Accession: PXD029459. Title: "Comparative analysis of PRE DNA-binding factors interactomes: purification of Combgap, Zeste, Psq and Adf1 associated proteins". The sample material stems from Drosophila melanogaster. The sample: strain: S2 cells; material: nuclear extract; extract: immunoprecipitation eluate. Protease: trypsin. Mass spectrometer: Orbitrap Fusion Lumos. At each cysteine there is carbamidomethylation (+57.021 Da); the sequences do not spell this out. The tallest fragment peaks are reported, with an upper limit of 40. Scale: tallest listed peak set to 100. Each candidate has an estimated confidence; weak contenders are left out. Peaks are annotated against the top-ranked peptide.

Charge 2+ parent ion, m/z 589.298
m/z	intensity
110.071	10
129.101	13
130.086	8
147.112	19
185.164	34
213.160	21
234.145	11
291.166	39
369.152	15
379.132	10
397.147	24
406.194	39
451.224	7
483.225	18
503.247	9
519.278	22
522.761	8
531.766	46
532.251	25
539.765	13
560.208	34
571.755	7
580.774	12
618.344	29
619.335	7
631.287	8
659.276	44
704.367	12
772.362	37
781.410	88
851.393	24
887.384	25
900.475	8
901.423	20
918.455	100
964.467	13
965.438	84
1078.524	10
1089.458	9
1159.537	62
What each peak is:
- 129.101: y1-H2O
- 130.086: y1-NH3
- 147.112: y1
- 185.164: a2
- 213.160: b2
- 451.224: y8-CH4SO++
- 483.225: y8++
- 539.765: y9++
- 704.367: y6
- 851.393: y7
- 965.438: y8
- 1078.524: y9
Leading candidate: VLNM[+15.9949]NDNTLK 0.99
Molecular formula: C48H84N14O18S
Bonds covered: 5 of 9
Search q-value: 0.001
Order not shown by the fragments: N5-L9